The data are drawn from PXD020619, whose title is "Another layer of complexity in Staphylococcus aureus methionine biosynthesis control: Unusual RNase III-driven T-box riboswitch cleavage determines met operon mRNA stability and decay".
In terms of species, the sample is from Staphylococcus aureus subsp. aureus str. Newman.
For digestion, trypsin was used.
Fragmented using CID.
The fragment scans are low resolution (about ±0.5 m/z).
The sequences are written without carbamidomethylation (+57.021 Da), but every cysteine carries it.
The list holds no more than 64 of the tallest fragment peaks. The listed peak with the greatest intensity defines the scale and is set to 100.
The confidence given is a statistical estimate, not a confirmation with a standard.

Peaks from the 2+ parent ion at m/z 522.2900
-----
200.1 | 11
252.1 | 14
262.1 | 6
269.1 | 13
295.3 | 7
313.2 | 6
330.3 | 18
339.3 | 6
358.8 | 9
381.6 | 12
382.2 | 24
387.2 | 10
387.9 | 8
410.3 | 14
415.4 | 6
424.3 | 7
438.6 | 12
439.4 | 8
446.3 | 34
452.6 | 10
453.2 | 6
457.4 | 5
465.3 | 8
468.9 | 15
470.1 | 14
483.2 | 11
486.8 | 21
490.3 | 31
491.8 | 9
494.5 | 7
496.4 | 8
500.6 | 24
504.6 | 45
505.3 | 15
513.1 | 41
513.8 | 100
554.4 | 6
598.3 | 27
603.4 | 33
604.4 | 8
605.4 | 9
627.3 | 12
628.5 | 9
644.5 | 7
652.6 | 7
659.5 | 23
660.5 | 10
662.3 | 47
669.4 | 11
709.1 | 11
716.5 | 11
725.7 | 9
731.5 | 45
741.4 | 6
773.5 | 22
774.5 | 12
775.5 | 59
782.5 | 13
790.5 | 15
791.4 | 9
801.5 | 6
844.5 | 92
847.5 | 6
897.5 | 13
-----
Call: (+26.02)-NKITDAIDK [moderate, 80%]; something unlisted [very low, 20%]
Observed mass: 1042.565 Da
Interpreted peaks:
775.5 y7
662.3 y6
513.1 prec-18^2
446.3 y4
598.3 b5
382.2 b3
252.1 b2-17
269.1 b2
782.5 b7
897.5 b8
483.2 b4
669.4 b6
465.3 b4-18
262.1 y2